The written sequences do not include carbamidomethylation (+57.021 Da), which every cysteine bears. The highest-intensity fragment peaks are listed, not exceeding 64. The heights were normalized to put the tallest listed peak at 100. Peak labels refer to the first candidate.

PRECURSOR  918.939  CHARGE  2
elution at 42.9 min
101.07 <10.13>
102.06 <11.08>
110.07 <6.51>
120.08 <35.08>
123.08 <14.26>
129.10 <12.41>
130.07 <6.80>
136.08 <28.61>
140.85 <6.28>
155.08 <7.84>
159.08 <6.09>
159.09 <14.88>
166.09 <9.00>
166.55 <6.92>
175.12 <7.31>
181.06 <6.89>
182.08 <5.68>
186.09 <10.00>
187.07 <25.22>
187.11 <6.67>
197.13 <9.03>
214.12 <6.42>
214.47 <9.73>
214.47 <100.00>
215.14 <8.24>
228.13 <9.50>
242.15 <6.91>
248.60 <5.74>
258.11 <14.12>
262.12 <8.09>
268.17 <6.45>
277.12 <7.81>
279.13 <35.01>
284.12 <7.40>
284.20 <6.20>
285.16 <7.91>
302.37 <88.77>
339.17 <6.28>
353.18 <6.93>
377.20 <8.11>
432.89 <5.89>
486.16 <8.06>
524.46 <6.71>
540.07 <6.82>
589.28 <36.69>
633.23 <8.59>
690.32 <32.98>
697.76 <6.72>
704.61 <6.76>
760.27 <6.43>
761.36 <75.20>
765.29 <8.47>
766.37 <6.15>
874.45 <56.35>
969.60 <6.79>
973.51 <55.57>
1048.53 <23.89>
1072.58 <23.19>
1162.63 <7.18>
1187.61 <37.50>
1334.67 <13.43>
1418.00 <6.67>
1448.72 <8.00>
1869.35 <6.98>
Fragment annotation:
761.36  y7
874.45  y8
973.51  y9
1187.61  y11
589.28  y5
120.08  immonium F
690.32  y6
187.07  int(GE)
1072.58  y10
258.11  b3
1334.67  y12
102.06  immonium E
101.07  a2
633.23  b6-NH3
765.29  b7
377.20  y3
262.12  int(NF)
486.16  b5-NH3
1448.72  y13
284.12  int(PDA)
175.12  y1
284.20  int(VIA)
159.08  int(GE-CO)
Possible sequences:
1. AGEMNFDVVIATPDAMR - 99%
Modifications: none
Formula: C78H125N21O26S2
Matched intensity: 48%
Bond coverage: 12 of 16
From protein: Large ribosomal subunit protein uL1 (rplA, Q5ZYQ3)
Taxon: Legionella pneumophila
Order not shown by the fragments: A1-E3, P13-D14, A15-M16

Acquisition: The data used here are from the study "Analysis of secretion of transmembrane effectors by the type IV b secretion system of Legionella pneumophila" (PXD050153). The sample derives from Legionella pneumophila. Digestion of the proteins employed trypsin. Data were collected with HCD fragmentation on Q Exactive.